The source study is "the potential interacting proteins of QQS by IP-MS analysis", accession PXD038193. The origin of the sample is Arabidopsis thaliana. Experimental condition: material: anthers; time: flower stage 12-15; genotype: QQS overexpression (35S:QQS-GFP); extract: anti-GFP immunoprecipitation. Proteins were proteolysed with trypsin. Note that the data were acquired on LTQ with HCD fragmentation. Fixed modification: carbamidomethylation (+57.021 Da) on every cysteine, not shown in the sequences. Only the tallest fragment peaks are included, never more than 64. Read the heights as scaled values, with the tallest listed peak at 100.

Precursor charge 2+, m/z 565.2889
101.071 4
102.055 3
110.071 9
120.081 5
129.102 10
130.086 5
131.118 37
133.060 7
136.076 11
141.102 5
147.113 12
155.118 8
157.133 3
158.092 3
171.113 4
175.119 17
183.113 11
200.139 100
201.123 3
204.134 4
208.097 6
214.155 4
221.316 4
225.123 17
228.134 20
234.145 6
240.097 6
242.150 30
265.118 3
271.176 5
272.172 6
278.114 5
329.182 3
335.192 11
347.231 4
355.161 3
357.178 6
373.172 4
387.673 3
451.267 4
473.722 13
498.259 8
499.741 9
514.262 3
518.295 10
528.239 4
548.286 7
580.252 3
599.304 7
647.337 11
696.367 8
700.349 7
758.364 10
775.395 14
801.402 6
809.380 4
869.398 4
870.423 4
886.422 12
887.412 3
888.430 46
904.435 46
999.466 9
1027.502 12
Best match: LQSTTTYTSK (very strong)
Modified residues: none
Chemical formula: C48H80N12O19
Theoretical neutral mass: 1128.5663 Da
Intensity explained: 31%
Bond coverage: 8 of 9
Observed mass: 1128.563 Da
Order taken from the database: L1-Q2
Explained peaks: 101.071 Q immonium | 129.102 y1-H2O | 130.086 y1-NH3 | 136.076 Y immonium | 147.113 y1 | 214.155 a2 | 225.123 b2-NH3 | 234.145 y2 | 242.150 b2 | 329.182 b3 | 335.192 y3 | 498.259 y4 | 499.741 y9-H2O^2+ | 599.304 y5 | 700.349 y6 | 801.402 y7 | 870.423 y8-H2O | 888.430 y8 | 999.466 y9-NH3